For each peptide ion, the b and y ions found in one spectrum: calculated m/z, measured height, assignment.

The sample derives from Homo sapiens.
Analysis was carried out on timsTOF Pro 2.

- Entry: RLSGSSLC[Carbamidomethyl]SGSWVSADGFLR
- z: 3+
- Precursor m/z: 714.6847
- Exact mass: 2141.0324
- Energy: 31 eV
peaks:
[270.192,53.7] (b2)
[288.203,47.6] (y2)
[431.216,100.0] (b8++)
[432.732,47.6] (y8++)
[474.732,57.3] (b9++)
[492.293,50.0] (y4)
[501.278,64.6] (b5)
[503.243,35.4] (b10++)
[546.759,64.6] (b11++)
[588.310,62.2] (b6)
[597.799,35.4] (y11++)
[607.320,65.9] (y5)
[639.798,48.8] (b12++)
[678.357,46.3] (y6)
[689.333,100.0] (b13++)
[701.394,68.3] (b7)
[765.389,98.8] (y7)
[861.425,64.6] (b8)
[864.457,95.1] (y8)
[948.457,61.0] (b9)
[1005.478,12.2] (b10)
[1050.537,39.0] (y9)
[1092.510,62.2] (b11)
[1137.569,13.4] (y10)
[1194.590,47.6] (y11)
[1278.590,12.2] (b12)
[1281.622,48.8] (y12)
$$$$

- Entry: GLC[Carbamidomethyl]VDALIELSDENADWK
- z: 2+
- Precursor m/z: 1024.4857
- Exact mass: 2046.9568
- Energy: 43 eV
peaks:
[331.143,100.0] (b3)
[430.212,90.4] (b4)
[448.219,61.5] (y3)
[519.256,53.9] (y4)
[633.299,40.4] (y5)
[729.360,67.3] (b7)
[877.369,21.2] (y7)
[964.401,48.1] (y8)
[1077.485,21.2] (y9)
[1206.527,40.4] (y10)
[1319.611,63.5] (y11)
$$$$

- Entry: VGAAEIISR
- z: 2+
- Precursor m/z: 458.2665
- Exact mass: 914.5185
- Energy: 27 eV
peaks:
[262.151,43.1] (y2)
[299.171,55.4] (b4)
[375.235,32.3] (y3)
[428.214,49.2] (b5)
[488.319,90.8] (y4)
[617.362,80.0] (y5)
[688.399,100.0] (y6)
[759.436,89.2] (y7)
[816.457,90.8] (y8)
$$$$

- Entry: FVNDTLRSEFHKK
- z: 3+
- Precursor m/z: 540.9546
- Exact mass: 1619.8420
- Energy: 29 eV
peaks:
[275.208,37.4] (y2)
[388.208,44.4] (y6++)
[412.267,26.3] (y3)
[522.801,38.4] (y8++)
[531.764,26.3] (b9++)
[559.335,32.3] (y4)
[573.325,68.7] (y9++)
[605.299,26.3] (b10++)
[630.838,100.0] (y10++)
[687.860,49.5] (y11++)
[688.378,31.3] (y5)
[737.394,84.9] (y12++)
[737.875,91.9] (b12++)
[775.410,22.2] (y6)
[1044.595,10.1] (y8)
[1062.521,10.1] (b9)
[1209.590,11.1] (b10)
$$$$

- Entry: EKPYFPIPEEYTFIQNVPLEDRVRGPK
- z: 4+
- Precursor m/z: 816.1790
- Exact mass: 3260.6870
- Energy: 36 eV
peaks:
[356.732,65.4] (y6++)
[381.695,92.3] (b6++)
[457.288,30.8] (y4)
[518.261,66.7] (b4)
[551.284,41.0] (b9++)
[633.370,84.6] (y11++)
[665.329,94.9] (b5)
[690.391,33.3] (y12++)
[712.458,25.6] (y6)
[747.861,15.4] (b12++)
[754.421,71.8] (y13++)
[810.963,66.7] (y14++)
[875.466,100.0] (b7)
[884.497,46.1] (y15++)
[941.967,85.9] (b15++)
[998.988,62.8] (b16++)
[1016.552,29.5] (y17++)
[1048.522,28.2] (b17++)
[1081.074,37.2] (y18++)
[1145.595,16.7] (y19++)
[1194.121,87.2] (y20++)
$$$$

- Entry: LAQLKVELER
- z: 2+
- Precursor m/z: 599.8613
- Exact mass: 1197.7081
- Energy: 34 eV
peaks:
[313.187,42.8] (b3)
[417.246,26.2] (y3)
[546.288,64.3] (y4)
[645.357,100.0] (y5)
[653.434,46.4] (b6)
[773.452,52.4] (y6)
[886.536,57.1] (y7)
[895.561,13.1] (b8)
[1014.594,32.2] (y8)
[1085.631,35.7] (y9)
$$$$

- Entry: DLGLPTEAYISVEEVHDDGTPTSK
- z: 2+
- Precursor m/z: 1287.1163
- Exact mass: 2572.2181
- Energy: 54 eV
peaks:
[286.140,80.0] (b3)
[432.245,80.0] (y4)
[533.293,45.5] (y5)
[590.314,92.7] (y6)
[597.324,76.4] (b6)
[726.367,27.3] (b7)
[797.404,100.0] (b8)
[960.467,65.5] (b9)
[1073.551,47.3] (b10)
[1500.681,18.2] (y14)
[1613.765,20.0] (y15)
$$$$